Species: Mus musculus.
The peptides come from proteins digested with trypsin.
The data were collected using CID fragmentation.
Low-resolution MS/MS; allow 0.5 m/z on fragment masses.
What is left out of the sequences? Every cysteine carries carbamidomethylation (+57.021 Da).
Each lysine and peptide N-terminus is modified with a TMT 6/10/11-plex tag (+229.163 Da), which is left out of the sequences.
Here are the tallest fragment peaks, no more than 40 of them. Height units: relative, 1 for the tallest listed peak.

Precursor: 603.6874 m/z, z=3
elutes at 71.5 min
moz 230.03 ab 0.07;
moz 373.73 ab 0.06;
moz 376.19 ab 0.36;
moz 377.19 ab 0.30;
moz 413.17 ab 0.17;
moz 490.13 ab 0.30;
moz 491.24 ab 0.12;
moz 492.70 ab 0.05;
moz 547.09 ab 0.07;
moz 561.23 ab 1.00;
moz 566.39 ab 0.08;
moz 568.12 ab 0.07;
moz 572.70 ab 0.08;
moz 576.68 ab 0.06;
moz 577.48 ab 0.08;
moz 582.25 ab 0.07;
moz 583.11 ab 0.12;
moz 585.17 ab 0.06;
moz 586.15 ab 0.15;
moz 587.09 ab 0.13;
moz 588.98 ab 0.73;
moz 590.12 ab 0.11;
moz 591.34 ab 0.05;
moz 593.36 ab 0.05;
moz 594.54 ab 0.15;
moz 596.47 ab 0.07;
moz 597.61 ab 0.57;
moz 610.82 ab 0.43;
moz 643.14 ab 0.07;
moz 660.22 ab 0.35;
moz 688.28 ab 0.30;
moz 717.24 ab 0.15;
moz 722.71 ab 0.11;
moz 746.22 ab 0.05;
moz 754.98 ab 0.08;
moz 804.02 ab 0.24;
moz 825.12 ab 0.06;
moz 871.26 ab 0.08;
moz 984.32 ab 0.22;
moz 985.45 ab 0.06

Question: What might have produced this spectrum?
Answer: SFFPYIHVVNK
Match probability: 99%

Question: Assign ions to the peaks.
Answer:
| m/z | ion |
|---|---|
| 376.19 | y1 |
| 413.17 | y5++ |
| 490.13 | y2 |
| 491.24 | y2 M+1 |
| 492.70 | b6++ |
| 561.23 | b7++ |
| 583.11 | a3 |
| 597.61 | parent-H2O+++ |
| 610.82 | b8++ |
| 660.22 | b9++ |
| 688.28 | y4 |
| 717.24 | b10++ |
| 871.26 | b5 |
| 984.32 | b6 |
| 985.45 | b6 M+1 |

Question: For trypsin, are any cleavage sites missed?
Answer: No missed sites.